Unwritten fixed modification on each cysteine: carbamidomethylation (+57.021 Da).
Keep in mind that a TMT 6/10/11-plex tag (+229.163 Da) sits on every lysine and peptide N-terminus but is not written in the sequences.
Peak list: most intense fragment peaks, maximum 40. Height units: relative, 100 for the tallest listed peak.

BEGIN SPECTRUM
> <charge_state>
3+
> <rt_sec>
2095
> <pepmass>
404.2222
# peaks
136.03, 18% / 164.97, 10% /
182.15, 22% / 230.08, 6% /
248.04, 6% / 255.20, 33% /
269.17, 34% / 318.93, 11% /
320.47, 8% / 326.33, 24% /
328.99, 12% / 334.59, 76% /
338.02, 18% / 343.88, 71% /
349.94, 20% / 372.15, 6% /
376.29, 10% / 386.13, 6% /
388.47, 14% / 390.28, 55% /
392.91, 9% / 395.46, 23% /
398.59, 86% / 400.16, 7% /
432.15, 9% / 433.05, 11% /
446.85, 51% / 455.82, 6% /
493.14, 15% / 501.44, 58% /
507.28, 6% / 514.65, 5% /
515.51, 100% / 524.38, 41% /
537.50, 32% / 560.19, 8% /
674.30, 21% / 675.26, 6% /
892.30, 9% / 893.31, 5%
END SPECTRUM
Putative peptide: LGHNQLHY
ID confidence: 0.99
Could also be: none
Molecular formula: C52[13C]4H84N15[15N]O14; Precursor mass error: -0.8 ppm; Intensity explained: 61%; Order not shown by the fragments: L1-G2
Assigned peaks:
  136.03 imm. Y
  182.15 y1
  269.17 b3^2
  318.93 y2
  326.33 b4^2
  338.02 y5^2
  343.88 b7^3
  372.15 a2
  390.28 b5^2
  398.59 precursor-18^3
  400.16 b2
  432.15 y3
  446.85 b6^2
  515.51 b7^2
  537.50 b3
  560.19 y4
  674.30 y5
  675.26 y5 isotope
  892.30 b6
  893.31 b6 isotope

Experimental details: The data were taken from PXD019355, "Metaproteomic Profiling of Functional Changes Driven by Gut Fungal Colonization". Biological source: Mus musculus. Sample details: material: jejunal tissue. Digestion protease: trypsin. Spectra were recorded on Orbitrap Fusion Lumos using CID fragmentation. Fragment m/z values are accurate only to about 0.5.